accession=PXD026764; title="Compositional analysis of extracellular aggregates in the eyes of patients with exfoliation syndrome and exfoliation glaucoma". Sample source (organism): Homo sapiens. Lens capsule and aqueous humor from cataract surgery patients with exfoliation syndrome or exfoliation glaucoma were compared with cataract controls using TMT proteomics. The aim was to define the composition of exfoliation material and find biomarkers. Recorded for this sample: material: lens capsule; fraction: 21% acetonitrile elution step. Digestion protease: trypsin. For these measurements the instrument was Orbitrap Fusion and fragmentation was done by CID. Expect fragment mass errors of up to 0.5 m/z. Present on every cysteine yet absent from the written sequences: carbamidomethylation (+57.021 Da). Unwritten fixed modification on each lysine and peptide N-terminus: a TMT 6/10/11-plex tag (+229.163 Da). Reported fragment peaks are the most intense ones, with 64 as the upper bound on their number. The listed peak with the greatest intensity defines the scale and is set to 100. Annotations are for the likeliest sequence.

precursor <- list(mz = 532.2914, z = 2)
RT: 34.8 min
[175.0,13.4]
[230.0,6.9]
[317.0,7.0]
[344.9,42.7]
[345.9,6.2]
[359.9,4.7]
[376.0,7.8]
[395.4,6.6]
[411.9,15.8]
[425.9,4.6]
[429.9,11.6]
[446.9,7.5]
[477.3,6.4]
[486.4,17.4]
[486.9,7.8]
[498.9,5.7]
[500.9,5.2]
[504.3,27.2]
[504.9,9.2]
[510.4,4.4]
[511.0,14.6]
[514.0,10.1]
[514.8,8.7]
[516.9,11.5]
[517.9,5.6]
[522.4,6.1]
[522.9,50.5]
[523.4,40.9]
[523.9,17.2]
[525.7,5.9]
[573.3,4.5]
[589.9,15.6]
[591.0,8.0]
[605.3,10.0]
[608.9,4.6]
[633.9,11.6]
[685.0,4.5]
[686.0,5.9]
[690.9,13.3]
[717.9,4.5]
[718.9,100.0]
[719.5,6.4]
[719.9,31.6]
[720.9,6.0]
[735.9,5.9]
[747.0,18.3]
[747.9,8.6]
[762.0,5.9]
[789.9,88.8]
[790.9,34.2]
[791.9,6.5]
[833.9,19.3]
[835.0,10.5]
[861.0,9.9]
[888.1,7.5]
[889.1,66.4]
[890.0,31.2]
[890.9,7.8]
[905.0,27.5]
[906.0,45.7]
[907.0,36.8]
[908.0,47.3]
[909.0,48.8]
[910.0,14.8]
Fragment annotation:
b4	718.9
b5	789.9
b6	889.1
p-H2O^2	522.9
y3	344.9
b5 isotope	790.9
b6 isotope	890.0
y6	747.0
b2-H2O	411.9
b3	589.9
y1	175.0
b2	429.9
y5	633.9
y6 isotope	747.9
b3 isotope	591.0
b1	317.0
a5	762.0
Sequence: SLCEAVR
Probability: 90%
Cleavages seen: 6 of 6
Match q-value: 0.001
Neutral mass: 1062.568 Da
Residues whose order the peaks leave open: none